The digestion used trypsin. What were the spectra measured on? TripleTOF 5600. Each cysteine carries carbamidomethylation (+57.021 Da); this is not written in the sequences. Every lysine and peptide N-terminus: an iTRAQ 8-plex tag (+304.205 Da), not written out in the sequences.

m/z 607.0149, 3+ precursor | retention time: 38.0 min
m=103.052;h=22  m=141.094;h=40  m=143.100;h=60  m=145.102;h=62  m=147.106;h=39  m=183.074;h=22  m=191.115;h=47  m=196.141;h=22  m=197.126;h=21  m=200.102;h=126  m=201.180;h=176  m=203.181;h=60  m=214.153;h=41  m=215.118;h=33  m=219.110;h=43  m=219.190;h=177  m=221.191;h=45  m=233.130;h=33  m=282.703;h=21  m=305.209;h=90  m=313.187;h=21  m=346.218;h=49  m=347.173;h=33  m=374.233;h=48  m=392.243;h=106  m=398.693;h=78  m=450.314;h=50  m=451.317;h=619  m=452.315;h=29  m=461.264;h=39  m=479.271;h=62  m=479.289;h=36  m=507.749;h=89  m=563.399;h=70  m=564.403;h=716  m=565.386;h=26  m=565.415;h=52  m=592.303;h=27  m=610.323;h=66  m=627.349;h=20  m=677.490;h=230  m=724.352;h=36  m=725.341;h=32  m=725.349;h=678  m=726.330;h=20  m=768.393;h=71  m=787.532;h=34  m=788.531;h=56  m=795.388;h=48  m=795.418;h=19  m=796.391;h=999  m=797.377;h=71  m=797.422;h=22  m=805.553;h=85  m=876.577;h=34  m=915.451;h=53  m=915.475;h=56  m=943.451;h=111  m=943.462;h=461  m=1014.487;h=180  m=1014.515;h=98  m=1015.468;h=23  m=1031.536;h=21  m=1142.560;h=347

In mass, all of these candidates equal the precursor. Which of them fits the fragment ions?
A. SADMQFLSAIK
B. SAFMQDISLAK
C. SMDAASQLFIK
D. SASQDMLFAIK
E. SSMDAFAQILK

Pick E, SSMDAFAQILK. Match counts for b and y ions: 4 for A, 2 for B, 4 for C, 4 for D and 14 for E.

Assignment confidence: secure, 99%
Peak annotations:
- 796.391: b5
- 564.403: y2
- 451.317: y1
- 1142.560: b8
- 677.490: y3
- 1014.487: b7
- 200.102: internal-AQ
- 943.451: b6
- 392.243: b1
- 805.553: y4
- 610.323: b3
- 479.271: b2
- 788.531: y4-NH3
- 915.451: a6
- 461.264: b2-H2O
- 787.532: y4-H2O
- 876.577: y5
- 347.173: internal-FAQ
- 725.341: b4
- 592.303: b3-H2O
- 313.187: internal-AQI
- 282.703: y2++